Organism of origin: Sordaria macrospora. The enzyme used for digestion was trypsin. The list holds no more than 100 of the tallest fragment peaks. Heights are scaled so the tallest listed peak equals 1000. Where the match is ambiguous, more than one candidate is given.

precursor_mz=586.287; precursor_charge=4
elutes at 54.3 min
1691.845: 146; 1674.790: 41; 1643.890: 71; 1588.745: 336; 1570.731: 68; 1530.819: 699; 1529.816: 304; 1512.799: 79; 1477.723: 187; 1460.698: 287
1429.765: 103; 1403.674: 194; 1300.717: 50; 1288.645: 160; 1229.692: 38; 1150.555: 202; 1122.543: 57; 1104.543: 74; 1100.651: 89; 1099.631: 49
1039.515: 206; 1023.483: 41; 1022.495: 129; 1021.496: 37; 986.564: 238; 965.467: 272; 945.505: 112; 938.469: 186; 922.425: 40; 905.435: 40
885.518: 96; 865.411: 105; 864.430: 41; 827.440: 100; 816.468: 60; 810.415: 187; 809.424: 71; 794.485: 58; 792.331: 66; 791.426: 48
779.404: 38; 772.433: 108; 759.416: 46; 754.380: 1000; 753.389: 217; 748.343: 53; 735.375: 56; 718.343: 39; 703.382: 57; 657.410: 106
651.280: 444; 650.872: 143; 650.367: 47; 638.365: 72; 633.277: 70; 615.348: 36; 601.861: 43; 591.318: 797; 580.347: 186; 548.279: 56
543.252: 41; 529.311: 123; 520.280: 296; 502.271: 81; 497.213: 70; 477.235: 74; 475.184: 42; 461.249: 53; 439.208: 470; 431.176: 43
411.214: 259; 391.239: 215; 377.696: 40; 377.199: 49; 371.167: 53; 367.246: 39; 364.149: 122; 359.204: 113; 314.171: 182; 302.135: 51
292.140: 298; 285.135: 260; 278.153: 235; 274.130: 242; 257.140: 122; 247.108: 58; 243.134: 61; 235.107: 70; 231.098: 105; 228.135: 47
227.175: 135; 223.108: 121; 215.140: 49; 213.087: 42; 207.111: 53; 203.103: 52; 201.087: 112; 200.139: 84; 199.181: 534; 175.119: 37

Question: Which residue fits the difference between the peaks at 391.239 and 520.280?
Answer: The spacing comes out at 129.041. That corresponds to glutamate (E), residue mass 129.043.

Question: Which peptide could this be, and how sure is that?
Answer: GPHFPDPLRSPSDGQYAELMK (confidence 99%)

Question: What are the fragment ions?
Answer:
278.15  y2
391.24  y3
520.28  y4
591.32  y5
754.38  y6
377.70  y6 2+
1691.85  y15
292.14  b3
439.21  b4
651.28  b6
748.34  b7
1288.65  b12
1403.67  b13
1460.70  b14
1588.75  b15
502.27  y4-H2O
864.43  y7-H2O
865.41  y7-NH3
922.43  y8-NH3
274.13  b3-H2O
633.28  b6-H2O
1570.73  b15-H2O
411.21  a4
201.09  internal AE
207.11  internal YA-CO
213.09  internal PD
215.14  internal EL-CO
235.11  internal YA
243.13  internal EL
257.14  internal HF-CO
285.14  internal HF
314.17  internal AEL
364.15  internal YAE
367.25  internal PLR
477.24  internal YAEL
497.21  internal HFPD
638.37  internal PLRSPS
Likely co-fragmented peptide: LITEAELTLDKGLPSR (3+), giving y1 175.12, b2 227.18, y3 359.20, y5 529.31, y6 657.41, y7 772.43, y8 885.52, y9 986.56, y14 1529.82